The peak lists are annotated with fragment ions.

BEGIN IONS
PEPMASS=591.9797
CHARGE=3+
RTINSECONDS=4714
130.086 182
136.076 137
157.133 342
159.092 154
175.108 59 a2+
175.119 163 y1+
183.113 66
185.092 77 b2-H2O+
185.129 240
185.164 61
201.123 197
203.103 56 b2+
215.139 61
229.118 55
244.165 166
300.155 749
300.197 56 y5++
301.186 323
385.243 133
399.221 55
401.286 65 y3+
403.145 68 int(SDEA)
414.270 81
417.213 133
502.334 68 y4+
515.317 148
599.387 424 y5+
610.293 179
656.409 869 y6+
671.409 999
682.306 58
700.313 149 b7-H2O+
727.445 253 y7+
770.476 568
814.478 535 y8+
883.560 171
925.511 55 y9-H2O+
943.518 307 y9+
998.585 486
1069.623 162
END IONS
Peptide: TTLSDEALESAGPTLIR, 99%
PTMs: none | Elemental formula: C75H128N20O29 | Protein's organism: Cajanus cajan | Residues the ladder does not order: L3-L8
Further peaks fit a co-eluting peptide: LADLVGVTLGPK (2+, m/z 591.86): b2+ 185.13, y2+ 244.17, b3+ 300.16, y3+ 301.19, y4+ 414.27, y5+ 515.32, y7+ 671.41, y8+ 770.48, y9+ 883.56, y10+ 998.59, y11+ 1069.62

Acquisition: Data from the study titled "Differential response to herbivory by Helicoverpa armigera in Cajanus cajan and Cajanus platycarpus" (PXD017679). The sample derives from Cajanus cajan. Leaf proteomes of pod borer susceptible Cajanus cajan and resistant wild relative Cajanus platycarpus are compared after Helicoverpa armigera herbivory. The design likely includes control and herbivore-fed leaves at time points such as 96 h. Sample conditions: material: leaf. Peptides were generated by digestion with trypsin. Instrument for these spectra: Q Exactive HF.